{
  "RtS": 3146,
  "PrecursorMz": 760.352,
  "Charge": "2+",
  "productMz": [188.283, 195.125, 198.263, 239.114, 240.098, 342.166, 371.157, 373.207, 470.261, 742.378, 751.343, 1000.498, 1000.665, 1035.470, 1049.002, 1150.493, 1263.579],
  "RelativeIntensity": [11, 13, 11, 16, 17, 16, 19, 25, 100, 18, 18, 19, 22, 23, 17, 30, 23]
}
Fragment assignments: y(3)+ +PEK = 373.207, y(4)+ +P = 470.261, y(9)+ = 1035.470, y(10)+ +D = 1150.493, y(11)+ +I = 1263.579, b(2)-H2O+ = 239.114, b(2)-NH3+ = 240.098, precursor-H2O++ = 751.343
Best match: QQIDSETM[+15.9949]TPPEK
Reliability: very likely
Mods: oxidation on M8 | Formula: C62H102N16O26S | Theoretical neutral mass: 1518.6872 Da | Matched intensity: 63% | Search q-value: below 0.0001 | Taxon: Chlorobaculum tepidum | Neutral mass: 1518.689 Da | Residues the ladder does not order: S5-T9, P11-K13

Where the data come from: Biological source: Chlorobaculum tepidum TLS. Experimental condition: material: whole cell lysate; time: 20 hours post incubation. The proteins underwent trypsin digestion. These are HCD spectra.